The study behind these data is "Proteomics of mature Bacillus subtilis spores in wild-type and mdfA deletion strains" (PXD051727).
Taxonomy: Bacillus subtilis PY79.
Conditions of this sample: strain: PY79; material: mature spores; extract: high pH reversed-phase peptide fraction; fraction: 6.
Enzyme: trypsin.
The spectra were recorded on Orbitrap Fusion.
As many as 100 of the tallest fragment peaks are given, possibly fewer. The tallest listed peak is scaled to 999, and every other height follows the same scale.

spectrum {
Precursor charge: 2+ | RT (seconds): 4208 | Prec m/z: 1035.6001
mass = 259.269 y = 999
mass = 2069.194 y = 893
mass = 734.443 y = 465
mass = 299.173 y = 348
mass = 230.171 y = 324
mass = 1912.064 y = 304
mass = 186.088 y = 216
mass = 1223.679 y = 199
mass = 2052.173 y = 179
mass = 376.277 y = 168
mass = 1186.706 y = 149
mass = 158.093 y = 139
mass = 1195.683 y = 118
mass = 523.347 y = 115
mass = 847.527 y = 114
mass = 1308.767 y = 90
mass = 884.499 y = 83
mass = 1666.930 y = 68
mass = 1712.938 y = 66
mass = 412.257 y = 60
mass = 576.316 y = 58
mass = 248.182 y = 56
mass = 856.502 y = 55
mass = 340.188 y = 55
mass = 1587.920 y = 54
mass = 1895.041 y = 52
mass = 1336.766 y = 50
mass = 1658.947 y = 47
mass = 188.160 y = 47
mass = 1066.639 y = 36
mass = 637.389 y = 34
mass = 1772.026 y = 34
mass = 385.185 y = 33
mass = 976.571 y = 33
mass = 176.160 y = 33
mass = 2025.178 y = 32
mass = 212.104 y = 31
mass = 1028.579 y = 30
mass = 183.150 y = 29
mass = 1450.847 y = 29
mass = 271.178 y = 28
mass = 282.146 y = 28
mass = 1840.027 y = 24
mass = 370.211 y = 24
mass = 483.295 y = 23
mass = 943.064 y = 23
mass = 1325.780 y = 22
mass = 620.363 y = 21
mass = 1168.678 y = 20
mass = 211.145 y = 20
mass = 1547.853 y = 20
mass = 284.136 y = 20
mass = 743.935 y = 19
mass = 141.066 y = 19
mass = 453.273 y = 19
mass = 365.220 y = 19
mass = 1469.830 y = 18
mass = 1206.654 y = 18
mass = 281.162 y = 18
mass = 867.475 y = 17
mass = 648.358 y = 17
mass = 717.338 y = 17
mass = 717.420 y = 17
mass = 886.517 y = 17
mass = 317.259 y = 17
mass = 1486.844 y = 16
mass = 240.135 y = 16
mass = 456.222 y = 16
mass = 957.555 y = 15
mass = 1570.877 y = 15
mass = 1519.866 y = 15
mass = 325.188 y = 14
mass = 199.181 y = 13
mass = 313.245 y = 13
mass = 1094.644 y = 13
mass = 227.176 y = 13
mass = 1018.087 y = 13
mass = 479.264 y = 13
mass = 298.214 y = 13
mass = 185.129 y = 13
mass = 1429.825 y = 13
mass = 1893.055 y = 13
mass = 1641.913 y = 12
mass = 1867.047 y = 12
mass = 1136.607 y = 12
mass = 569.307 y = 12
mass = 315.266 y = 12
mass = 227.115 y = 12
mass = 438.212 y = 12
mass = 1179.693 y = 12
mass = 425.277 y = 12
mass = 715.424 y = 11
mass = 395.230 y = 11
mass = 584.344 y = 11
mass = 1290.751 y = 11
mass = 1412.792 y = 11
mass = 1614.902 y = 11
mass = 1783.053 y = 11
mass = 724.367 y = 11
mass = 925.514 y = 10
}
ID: NAIIATGSRPIELPNFK(tmt) 99%
Mods: a TMT 6/10/11-plex tag on K17
Backbone bonds with an ion: 13 of 16
Peak assignments:
376.277 → y1
523.347 → y2
637.389 → y3
734.443 → y4
847.527 → y5
976.571 → y6
1186.706 → y8
715.424 → y10^2
743.935 → y11^2
1587.920 → y12
1658.947 → y13
1772.026 → y14
886.517 → y14^2
943.064 → y15^2
186.088 → b2
299.173 → b3
412.257 → b4
483.295 → b5
584.344 → b6
884.499 → b9
1094.644 → b11
1223.679 → b12
1336.766 → b13
1547.853 → b15
620.363 → y3-NH3
1325.780 → y9-NH3
1469.830 → y11-NH3
1570.877 → y12-NH3
1641.913 → y13-NH3
281.162 → b3-H2O
282.146 → b3-NH3
395.230 → b4-NH3
867.475 → b9-NH3
1206.654 → b12-NH3
158.093 → a2
271.178 → a3
856.502 → a9
1066.639 → a11
1195.683 → a12
1308.767 → a13
1519.866 → a15
298.214 → int(AII)
325.188 → int(LPN)
340.188 → int(PIE)
453.273 → int(PIEL)
230.171 → cleaved tag